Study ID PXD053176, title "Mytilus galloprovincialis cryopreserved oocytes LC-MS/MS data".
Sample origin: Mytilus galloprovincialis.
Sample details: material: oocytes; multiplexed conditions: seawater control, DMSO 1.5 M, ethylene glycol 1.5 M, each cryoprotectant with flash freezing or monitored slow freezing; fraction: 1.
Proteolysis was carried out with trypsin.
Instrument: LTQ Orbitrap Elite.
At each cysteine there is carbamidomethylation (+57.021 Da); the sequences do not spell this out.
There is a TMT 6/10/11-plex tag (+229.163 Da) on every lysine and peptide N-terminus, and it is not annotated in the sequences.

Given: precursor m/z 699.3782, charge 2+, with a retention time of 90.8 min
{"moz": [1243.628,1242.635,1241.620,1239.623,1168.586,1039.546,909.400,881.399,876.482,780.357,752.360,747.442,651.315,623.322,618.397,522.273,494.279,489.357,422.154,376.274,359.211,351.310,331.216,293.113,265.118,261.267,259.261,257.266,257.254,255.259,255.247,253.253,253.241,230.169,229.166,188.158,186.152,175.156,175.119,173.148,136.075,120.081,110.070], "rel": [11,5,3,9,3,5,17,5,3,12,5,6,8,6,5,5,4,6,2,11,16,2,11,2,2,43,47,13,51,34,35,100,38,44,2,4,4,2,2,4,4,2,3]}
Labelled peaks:
376.27	y1 +K
489.36	y2 +L
618.40	y3 +E
747.44	y4 +E
876.48	y5 +E
1039.55	y6 +Y
359.21	b1 +E
522.27	b2 +Y
651.32	b3 +E
780.36	b4 +E
909.40	b5 +E
331.22	a1
494.28	a2
623.32	a3
752.36	a4
881.40	a5
136.08	imm(Y)
230.17	tag ion
Candidate: EYEEELK [0.99]
Mods: only the fixed ones
Molecular formula: C57[13C]8H102N10[15N]2O21
Error: -5.2 ppm
Explained intensity: 29%
Backbone bonds with an ion: 6 of 6
Observed mass: 1396.742 Da
Residues the ladder does not order: none